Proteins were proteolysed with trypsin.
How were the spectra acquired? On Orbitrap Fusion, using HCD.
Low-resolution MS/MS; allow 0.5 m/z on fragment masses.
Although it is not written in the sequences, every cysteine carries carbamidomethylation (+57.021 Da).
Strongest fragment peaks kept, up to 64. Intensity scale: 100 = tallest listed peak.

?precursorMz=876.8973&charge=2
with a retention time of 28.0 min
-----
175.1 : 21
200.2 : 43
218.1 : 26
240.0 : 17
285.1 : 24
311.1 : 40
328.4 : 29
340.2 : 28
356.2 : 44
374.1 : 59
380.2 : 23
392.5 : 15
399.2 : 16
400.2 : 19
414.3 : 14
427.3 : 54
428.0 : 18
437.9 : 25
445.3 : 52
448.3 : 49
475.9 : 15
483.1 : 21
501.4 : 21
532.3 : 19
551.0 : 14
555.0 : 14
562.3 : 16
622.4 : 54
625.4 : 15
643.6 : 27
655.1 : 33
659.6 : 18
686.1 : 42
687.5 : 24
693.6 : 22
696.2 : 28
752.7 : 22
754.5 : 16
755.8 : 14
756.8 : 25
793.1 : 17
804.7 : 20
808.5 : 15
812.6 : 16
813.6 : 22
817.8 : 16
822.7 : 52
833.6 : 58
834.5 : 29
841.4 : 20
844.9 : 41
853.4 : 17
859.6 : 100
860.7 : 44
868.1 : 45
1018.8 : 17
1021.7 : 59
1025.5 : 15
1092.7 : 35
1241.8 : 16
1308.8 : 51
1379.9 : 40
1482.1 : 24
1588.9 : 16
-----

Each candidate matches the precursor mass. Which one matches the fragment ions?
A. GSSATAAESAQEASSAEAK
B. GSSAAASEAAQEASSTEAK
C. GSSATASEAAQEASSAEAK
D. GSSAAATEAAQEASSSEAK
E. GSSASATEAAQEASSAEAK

Option B: GSSAAASEAAQEASSTEAK. b and y ions with a match: 3 for A, 15 for B, 4 for C, 9 for D and 4 for E.

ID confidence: 0.99
What each peak is: 218.1 y2; 448.3 y4; 622.4 y6; 693.6 y7; 822.7 y8; 475.9 y9^2; 1021.7 y10; 1092.7 y11; 1308.8 y13; 655.1 y13^2; 1379.9 y14; 374.1 b5; 445.3 b6; 532.3 b7; 200.2 y2-H2O; 752.7 y16-H2O^2; 427.3 b6-H2O; 643.6 b8-H2O; 1588.9 b18-H2O; 868.1 p-H2O^2